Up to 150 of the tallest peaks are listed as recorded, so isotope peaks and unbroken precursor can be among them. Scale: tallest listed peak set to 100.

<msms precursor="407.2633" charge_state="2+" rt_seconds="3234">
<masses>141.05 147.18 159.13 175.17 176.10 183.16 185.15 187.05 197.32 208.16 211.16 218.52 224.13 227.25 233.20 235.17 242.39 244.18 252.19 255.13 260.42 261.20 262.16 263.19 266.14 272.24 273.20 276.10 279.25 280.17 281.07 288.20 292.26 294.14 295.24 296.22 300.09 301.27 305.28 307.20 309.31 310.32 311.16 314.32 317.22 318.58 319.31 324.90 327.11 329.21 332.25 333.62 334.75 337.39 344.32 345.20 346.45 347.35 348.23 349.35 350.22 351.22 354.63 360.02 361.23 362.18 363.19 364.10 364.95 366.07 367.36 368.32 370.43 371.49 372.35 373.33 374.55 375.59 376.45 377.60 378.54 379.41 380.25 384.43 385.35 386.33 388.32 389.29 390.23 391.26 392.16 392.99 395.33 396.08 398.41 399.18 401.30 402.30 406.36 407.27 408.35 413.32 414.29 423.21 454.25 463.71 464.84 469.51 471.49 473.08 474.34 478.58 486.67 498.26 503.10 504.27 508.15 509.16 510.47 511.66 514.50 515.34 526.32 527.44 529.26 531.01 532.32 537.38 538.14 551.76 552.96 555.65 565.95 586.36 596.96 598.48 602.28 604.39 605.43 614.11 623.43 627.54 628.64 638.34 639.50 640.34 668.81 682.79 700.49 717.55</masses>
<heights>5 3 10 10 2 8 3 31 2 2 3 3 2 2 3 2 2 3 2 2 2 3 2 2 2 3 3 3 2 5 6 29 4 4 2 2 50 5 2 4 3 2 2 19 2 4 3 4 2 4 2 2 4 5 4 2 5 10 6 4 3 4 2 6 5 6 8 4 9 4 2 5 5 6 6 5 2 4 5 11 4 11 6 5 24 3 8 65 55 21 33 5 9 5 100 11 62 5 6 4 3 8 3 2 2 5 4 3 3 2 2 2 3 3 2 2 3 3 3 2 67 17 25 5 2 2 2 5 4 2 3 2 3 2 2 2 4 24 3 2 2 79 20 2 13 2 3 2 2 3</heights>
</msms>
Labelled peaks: precursor-H2O++ = 398.41, y5 = 627.54, y4 = 514.50, y3 = 401.30, b3 = 300.09, b2 = 187.05, y2 = 288.20, b5 = 526.32, y5 iso1 = 628.64, y5++ = 314.32, y4 iso1 = 515.34, b6 = 639.50, y1 = 175.17, a2 = 159.13, b4-H2O = 395.33, b4 = 413.32, b5 iso1 = 527.44, y3 iso1 = 402.30, b4 iso1 = 414.29, b6 iso1 = 640.34
Candidate peptides:
#1 GELLLIR [0.99]
PTMs: none
Calculated monoisotopic mass: 812.5120 Da
Precursor mass error: +0.1 ppm
Bond coverage: 5 of 6
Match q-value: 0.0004
Measured neutral mass: 812.512 Da

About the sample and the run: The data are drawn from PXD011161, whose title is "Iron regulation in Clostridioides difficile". The sample originates from Clostridioides difficile 050-P50-2011. Sample conditions: material: cells (cytoplasmic proteome); genotype: wild type; treatment: high iron; dose: 15 µM iron; time: exponential growth phase; medium: Clostridium difficile minimal medium (CDMM). The proteins underwent trypsin digestion. Recorded with CID fragmentation (instrument: LTQ Orbitrap Elite). Fragment m/z values are accurate only to about 0.5.